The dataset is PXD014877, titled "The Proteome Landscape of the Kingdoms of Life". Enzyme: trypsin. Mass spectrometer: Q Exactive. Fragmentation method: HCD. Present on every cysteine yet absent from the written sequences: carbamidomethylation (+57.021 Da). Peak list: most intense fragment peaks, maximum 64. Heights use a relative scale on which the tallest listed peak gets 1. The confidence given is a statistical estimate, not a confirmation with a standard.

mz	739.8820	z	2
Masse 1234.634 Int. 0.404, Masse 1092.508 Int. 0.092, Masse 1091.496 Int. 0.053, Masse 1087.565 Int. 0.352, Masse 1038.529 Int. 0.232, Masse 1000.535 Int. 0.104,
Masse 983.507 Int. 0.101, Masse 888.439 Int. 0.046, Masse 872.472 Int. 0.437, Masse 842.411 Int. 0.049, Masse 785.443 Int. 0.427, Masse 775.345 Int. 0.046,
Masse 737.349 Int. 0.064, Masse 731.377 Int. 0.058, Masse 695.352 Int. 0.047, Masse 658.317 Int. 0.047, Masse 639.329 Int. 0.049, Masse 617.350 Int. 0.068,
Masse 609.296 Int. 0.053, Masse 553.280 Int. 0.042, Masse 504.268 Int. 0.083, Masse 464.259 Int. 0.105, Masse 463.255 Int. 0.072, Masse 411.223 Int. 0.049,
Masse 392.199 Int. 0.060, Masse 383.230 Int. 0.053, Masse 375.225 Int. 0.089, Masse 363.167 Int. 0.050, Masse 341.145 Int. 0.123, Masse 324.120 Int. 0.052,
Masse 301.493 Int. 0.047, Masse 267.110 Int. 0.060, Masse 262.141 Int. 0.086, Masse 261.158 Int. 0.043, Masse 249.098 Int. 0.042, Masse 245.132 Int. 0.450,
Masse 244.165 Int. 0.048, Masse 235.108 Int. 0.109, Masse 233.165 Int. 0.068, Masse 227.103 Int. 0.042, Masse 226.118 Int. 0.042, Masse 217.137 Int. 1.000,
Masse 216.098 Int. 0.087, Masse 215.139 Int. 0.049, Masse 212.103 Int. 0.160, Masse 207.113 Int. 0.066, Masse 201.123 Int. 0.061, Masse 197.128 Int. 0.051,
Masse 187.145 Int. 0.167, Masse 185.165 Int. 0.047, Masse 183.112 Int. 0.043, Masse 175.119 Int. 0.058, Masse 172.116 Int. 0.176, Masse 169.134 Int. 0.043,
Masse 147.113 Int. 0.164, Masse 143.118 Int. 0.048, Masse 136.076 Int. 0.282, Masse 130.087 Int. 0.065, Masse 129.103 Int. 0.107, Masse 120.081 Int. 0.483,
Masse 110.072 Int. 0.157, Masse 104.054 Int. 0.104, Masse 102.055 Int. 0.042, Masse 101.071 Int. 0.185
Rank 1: MIFSQSPALELDK, 99%
Modified residues: none | Precursor error: +0.5 ppm | Backbone bonds with an ion: 10 of 12 | Precursor neutral mass: 1477.749 Da | Order taken from the database: M1-I2, P7-A8
Peak annotations:
101.071 → Imm-Q
102.055 → Imm-E
104.054 → Imm-M
120.081 → Imm-F
129.103 → y(1)-H2O+
130.087 → y(1)-NH3+
147.113 → y(1)+
207.113 → internal-FS-CO
216.098 → internal-SQ
217.137 → a(2)+
233.165 → internal-IF-CO
235.108 → internal-FS
245.132 → b(2)+
261.158 → internal-IF
262.141 → y(2)+
363.167 → internal-FSQ
375.225 → y(3)+
392.199 → b(3)+
411.223 → internal-PALE
504.268 → y(4)+
617.350 → y(5)+
731.377 → p-NH3++
785.443 → y(7)+
872.472 → y(8)+
983.507 → y(9)-NH3+
1000.535 → y(9)+
1087.565 → y(10)+
1234.634 → y(11)+